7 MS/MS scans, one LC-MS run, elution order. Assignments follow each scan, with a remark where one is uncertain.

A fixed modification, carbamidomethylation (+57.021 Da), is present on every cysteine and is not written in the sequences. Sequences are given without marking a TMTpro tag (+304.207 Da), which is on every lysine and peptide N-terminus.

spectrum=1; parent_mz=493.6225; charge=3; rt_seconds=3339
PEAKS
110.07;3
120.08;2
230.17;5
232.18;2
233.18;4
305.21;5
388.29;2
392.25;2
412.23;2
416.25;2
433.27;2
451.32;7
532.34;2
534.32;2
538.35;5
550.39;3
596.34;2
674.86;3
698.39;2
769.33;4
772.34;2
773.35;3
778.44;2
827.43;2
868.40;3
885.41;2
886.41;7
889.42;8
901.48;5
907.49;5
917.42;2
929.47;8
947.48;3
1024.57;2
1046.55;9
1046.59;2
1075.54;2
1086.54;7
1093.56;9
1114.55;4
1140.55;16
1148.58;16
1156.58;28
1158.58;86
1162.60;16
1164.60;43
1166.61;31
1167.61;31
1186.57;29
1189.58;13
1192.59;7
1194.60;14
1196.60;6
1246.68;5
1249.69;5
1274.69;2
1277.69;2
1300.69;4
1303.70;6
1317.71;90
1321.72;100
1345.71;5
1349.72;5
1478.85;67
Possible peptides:
1. QTLMEVK plus a sodium ion in place of a proton (+21.982 Da), site not determined, 0.40
2. something unlisted, 0.60
Fragment ions: 451.32 y1, 550.39 y2, 1046.59 y6, 433.27 b1, 534.32 b2, 778.44 b4, 929.47 b5, 901.48 a5, 1478.85 precursor, 305.21 tag ion

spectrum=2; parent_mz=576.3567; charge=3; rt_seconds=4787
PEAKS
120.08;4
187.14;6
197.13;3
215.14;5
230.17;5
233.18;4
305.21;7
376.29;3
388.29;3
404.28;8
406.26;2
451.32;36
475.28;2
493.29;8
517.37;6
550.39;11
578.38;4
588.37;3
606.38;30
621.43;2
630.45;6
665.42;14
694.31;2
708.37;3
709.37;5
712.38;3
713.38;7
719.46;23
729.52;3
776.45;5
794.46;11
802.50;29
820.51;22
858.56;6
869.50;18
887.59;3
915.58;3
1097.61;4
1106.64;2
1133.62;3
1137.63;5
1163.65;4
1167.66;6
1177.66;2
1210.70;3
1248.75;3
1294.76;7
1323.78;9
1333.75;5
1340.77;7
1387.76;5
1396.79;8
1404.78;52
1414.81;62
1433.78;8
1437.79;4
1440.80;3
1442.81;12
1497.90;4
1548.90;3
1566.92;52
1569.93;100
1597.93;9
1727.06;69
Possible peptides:
1. TSLLTLEDVK, 0.90
PTMs: only the fixed ones | Formula: C65[13C]14H137N13[15N]4O24 | Bonds covered: 9 of 9 | Stretches of unproven order: none
Fragment ions: 451.32 y1, 550.39 y2, 665.42 y3, 794.46 y4, 406.26 b1, 493.29 b2, 606.38 b3, 719.46 b4, 820.51 b5, 1177.66 b8, 776.45 y4-H2O, 475.28 b2-H2O, 588.37 b3-H2O, 802.50 b5-H2O, 915.58 b6-H2O, 578.38 a3, 305.21 tag ion

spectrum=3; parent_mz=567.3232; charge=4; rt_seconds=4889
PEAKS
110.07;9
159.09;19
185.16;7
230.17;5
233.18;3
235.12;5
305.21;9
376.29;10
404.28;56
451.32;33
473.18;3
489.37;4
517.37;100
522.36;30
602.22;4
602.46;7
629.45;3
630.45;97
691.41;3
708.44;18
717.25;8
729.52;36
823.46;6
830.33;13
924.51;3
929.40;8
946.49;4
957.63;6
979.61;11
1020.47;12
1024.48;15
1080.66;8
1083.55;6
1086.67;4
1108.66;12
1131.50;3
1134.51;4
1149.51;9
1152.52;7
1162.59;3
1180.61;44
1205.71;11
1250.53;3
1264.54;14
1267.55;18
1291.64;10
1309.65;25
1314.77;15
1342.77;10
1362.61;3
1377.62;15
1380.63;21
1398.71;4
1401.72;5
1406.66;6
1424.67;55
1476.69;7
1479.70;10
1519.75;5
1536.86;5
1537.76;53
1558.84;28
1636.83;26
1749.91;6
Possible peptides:
1. VLLVIDEPHTDWAK with a sodium ion in place of a proton (+21.982 Da); the site is not settled, 0.90
From protein: Synapsin-1 (Syn1, P09951)
Fragment ions: 451.32 y1, 522.36 y2, 708.44 y3, 823.46 y4, 924.51 y5, 1309.65 y8, 1424.67 y9, 1537.76 y10, 1636.83 y11, 1749.91 y12, 404.28 b1, 517.37 b2, 630.45 b3, 729.52 b4, 957.63 b6, 1108.66 b7, 1205.71 b8, 1342.77 b9, 1558.84 b11, 691.41 y3-NH3, 1291.64 y8-H2O, 1406.66 y9-H2O, 1519.75 y10-H2O, 376.29 a1, 489.37 a2, 602.46 a3, 1080.66 a7, 1314.77 a9, 235.12 internal PH, 110.07 imm(H), 159.09 imm(W), 305.21 tag ion

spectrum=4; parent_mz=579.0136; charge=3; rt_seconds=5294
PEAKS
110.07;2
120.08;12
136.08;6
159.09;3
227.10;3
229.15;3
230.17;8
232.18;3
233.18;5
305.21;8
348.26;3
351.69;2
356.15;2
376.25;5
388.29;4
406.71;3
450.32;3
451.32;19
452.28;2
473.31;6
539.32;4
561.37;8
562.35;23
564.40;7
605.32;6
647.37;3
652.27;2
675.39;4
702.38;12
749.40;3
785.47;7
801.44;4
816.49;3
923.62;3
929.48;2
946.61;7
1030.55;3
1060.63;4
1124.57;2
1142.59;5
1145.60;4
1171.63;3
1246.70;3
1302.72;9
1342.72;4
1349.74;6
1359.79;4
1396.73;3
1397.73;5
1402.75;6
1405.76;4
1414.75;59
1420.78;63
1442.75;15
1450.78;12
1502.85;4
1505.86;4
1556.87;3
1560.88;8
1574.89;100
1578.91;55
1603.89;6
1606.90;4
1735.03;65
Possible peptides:
1. AIGEDFVLLK plus a sodium ion in place of a proton (+21.982 Da), site not determined, 0.40
2. something unlisted, 0.60
Fragment ions: 451.32 y1, 564.40 y2, 923.62 y5, 1060.63 y6, 1246.70 y8, 1359.79 y9, 376.25 b1, 675.39 b4, 1171.63 b8, 348.26 a1, 1735.03 precursor, 120.08 imm(F), 305.21 tag ion

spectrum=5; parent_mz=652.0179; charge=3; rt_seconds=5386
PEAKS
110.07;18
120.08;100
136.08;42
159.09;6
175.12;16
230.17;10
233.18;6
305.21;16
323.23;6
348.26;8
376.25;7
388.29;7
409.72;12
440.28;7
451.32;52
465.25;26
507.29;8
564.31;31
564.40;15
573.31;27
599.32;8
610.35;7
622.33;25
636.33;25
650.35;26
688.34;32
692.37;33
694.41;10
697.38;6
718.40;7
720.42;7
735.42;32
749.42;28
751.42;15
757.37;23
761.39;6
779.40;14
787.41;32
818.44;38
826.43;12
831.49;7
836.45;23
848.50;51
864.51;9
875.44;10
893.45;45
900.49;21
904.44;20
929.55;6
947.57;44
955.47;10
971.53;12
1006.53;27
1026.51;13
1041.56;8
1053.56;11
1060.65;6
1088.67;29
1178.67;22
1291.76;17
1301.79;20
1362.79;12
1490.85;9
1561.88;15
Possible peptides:
1. AMELSFALVN(deam)GNNIR, 0.99
PTMs: deamidation on N10 | Formula: C79[13C]7H141N21[15N]2O26S | Bonds covered: 11 of 14 | From protein: AP-1 complex subunit gamma (Ap1g1, A0A8I5Y697) | Stretches of unproven order: G11-I14
Fragment ions: 175.12 y1, 573.31 y5, 688.34 y6, 787.41 y7, 900.49 y8, 971.53 y9, 376.25 b1, 507.29 b2, 636.33 b3, 749.42 b4, 836.45 b5, 818.44 b5-H2O, 348.26 a1, 120.08 imm(F), 305.21 tag ion

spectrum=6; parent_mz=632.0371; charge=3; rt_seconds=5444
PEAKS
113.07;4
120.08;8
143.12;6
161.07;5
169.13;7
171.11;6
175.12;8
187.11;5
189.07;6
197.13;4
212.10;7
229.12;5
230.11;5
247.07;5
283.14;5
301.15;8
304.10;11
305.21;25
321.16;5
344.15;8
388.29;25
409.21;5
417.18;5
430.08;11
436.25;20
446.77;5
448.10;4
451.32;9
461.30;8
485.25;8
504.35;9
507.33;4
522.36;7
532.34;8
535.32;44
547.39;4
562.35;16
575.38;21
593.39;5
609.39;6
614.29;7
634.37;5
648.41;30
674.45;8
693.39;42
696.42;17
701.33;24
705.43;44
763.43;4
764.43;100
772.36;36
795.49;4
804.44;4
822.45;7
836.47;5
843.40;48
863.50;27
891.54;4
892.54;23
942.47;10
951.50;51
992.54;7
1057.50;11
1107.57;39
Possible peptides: unidentified

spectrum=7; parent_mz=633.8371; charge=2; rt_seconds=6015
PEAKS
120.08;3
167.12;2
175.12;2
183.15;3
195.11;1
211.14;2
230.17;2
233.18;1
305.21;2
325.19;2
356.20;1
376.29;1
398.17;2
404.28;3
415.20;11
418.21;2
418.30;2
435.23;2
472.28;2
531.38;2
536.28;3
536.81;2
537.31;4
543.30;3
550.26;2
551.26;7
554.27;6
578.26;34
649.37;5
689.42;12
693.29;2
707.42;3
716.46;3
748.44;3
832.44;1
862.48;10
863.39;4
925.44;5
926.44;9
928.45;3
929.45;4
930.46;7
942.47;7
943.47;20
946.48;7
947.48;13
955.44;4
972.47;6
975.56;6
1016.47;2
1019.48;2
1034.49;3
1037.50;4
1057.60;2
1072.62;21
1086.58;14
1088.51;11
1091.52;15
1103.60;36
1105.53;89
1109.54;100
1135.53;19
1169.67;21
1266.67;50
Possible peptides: not identified

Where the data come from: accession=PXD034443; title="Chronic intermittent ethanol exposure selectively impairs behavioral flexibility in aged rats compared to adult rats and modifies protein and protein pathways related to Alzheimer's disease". Source species: Rattus norvegicus. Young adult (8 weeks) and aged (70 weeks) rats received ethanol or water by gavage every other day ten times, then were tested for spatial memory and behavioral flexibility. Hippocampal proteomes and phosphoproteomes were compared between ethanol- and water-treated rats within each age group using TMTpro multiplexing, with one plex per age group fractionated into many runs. Sample conditions: material: hippocampus; time: aged (70 weeks old at start); tmt mix: ethanol gavage and water gavage rats; fraction: 7. Protease used: trypsin. Tandem mass spectra were obtained on Q Exactive HF.